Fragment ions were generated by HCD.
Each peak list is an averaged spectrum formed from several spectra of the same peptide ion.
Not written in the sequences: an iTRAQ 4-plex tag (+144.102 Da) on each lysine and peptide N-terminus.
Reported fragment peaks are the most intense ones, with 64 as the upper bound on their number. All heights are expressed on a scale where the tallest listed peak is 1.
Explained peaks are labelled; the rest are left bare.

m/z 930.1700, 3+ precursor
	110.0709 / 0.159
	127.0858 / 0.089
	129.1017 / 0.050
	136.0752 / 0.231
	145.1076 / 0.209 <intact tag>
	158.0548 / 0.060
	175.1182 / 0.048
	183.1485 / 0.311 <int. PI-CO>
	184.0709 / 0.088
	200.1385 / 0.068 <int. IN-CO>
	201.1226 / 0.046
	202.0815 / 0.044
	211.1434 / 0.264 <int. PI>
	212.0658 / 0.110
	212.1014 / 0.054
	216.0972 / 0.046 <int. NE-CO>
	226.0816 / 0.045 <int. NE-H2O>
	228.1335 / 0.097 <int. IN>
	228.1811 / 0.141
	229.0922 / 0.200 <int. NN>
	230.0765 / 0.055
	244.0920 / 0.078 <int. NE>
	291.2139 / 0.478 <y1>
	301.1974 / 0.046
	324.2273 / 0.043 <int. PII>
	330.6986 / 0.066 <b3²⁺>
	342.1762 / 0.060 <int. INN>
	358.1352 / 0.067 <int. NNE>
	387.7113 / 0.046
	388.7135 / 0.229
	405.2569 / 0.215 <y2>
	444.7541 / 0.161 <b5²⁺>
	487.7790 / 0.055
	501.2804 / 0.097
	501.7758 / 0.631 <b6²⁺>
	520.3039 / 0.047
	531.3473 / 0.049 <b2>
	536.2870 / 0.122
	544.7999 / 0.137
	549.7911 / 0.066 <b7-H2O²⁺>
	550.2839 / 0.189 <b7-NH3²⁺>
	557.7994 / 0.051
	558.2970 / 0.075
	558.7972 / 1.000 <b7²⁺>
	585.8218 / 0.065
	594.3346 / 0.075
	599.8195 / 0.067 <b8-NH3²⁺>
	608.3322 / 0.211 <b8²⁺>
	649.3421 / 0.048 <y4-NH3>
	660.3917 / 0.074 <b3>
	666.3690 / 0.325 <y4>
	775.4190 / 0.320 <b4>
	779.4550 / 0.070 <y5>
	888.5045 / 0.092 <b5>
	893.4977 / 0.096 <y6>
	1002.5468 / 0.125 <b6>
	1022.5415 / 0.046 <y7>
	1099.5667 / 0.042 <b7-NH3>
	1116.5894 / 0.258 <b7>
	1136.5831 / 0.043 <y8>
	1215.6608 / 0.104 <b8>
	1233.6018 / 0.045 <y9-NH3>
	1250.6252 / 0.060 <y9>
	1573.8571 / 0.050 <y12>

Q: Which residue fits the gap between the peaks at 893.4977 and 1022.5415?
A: A gap of 129.0438 fits glutamate (E), residue mass 129.0426.

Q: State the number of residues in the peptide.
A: Its length is 20 residues.

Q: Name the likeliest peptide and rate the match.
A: KNEDINNVPIINNENIFNNK
Chance of being right: 0.99

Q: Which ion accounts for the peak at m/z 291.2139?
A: The ion y1 accounts for m/z 291.2139: the last residue (K), charge 1+.